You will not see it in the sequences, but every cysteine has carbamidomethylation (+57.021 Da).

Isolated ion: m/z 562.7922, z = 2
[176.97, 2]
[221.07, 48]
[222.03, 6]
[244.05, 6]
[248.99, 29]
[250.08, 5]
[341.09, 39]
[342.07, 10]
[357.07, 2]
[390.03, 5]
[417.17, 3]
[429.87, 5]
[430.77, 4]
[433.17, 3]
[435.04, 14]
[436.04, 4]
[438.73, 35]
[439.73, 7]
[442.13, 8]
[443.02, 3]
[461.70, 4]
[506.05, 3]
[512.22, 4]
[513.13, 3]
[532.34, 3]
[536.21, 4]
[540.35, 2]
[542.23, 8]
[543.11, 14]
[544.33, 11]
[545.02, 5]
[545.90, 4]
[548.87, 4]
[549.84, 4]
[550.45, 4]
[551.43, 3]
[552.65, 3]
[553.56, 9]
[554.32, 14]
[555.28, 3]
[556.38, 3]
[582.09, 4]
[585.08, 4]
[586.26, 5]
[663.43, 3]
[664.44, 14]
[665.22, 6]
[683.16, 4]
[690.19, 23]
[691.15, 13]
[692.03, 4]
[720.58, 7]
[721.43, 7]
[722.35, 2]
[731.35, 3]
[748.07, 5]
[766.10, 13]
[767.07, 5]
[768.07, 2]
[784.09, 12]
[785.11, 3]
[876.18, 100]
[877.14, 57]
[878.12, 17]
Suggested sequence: TFWFTTPPK
How sure: secure, 99%
Modifications: none
Elemental formula: C57H77N11O13
Calculated monoisotopic mass: 1123.5702 Da
Precursor error: -0.3 ppm
Cleavages seen: 6 of 8
Observed mass: 1123.570 Da
Annotation: 221.07 (a2+) | 244.05 (y2+) | 248.99 (b2+) | 341.09 (y3+) | 435.04 (b3+) | 436.04 (b3+ 13C) | 438.73 (y7++) | 442.13 (y4+) | 443.02 (y4+ 13C) | 543.11 (y5+) | 553.56 (precursor-H2O++) | 582.09 (b4+) | 683.16 (b5+) | 690.19 (y6+) | 691.15 (y6+ 13C) | 784.09 (b6+) | 785.11 (b6+ 13C) | 876.18 (y7+) | 877.14 (y7+ 13C)

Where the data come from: Digestion was done with trypsin. The technique used to fragment the peptides was CID. Fragment masses are of low resolution, good to about 0.5 m/z.